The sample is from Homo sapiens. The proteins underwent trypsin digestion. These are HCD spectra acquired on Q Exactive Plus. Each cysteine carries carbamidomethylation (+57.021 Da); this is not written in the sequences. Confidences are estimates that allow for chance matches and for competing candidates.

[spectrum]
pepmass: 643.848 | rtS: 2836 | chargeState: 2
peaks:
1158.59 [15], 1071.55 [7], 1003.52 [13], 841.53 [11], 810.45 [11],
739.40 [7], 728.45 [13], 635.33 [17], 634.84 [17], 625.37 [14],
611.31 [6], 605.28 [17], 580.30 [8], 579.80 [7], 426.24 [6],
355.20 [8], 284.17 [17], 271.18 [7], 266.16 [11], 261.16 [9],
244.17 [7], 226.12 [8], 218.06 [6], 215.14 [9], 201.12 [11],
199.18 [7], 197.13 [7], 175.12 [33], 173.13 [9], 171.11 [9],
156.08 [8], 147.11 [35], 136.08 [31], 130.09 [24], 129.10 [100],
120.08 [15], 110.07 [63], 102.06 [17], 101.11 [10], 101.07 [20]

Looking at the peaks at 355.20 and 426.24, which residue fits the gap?
The gap is 71.04, which matches alanine (A), residue mass 71.04.

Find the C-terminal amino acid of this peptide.
Lysine, symbol K.

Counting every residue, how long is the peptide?
Peptide length = 12 residues.

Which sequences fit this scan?
KSNFAEALAAHK
Match confidence: high
Next best: none

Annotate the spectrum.
a1: 101.11
Imm-E: 102.06
Imm-H: 110.07
Imm-F: 120.08
y1-H2O: 129.10
y1-NH3: 130.09
y1: 147.11
y2-H2O: 266.16
y2: 284.17
y3: 355.20
y4: 426.24
y11++: 579.80
y11++ 13C: 580.30
precursor-H2O++: 634.84
precursor-NH3++: 635.33
y7: 739.40
y8: 810.45
b10: 1003.52
y10: 1071.55
y11: 1158.59